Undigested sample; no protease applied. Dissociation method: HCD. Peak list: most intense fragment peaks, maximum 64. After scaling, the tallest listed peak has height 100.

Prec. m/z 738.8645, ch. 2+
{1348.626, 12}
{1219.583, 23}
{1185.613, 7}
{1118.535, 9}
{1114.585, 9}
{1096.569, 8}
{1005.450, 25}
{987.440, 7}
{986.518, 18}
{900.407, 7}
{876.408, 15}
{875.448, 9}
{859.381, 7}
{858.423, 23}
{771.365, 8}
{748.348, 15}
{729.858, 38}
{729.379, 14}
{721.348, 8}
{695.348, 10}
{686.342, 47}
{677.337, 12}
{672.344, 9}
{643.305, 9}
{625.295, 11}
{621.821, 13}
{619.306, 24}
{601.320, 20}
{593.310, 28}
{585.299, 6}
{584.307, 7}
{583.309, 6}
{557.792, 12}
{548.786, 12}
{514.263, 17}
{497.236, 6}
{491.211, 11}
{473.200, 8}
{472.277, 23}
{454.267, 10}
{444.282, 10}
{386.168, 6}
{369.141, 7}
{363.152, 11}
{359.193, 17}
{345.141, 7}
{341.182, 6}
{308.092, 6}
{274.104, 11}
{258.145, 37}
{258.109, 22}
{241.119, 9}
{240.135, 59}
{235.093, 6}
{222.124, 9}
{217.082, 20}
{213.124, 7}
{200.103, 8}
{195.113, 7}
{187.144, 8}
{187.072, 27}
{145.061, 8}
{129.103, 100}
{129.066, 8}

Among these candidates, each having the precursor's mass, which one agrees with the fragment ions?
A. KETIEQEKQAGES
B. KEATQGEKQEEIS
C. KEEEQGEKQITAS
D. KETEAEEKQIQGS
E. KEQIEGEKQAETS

A

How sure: near certain
Identified fragments: 235.093 [y2], 363.152 [y4], 491.211 [y5], 619.306 [y6], 748.348 [y7], 876.408 [y8], 1005.450 [y9], 1118.535 [y10], 1219.583 [y11], 1348.626 [y12], 258.145 [b2], 359.193 [b3], 472.277 [b4], 601.320 [b5], 729.379 [b6], 858.423 [b7], 986.518 [b8], 1114.585 [b9], 557.792 [b9 2+], 1185.613 [b10], 593.310 [b10 2+], 621.821 [b11 2+], 686.342 [b12 2+], 217.082 [y2-H2O], 274.104 [y3-H2O], 345.141 [y4-H2O], 473.200 [y5-H2O], 859.381 [y8-NH3], 987.440 [y9-H2O], 240.135 [b2-H2O], 241.119 [b2-NH3], 341.182 [b3-H2O], 454.267 [b4-H2O], 583.309 [b5-H2O], 1096.569 [b9-H2O], 548.786 [b9-H2O 2+], 584.307 [b10-H2O 2+], 677.337 [b12-H2O 2+], 444.282 [a4], 729.858 [p-H2O 2+], 129.066 [internal AG], 187.072 [internal GE], 200.103 [internal QA], 258.109 [internal EQ], 386.168 [internal QAGE], 514.263 [internal QEKQ]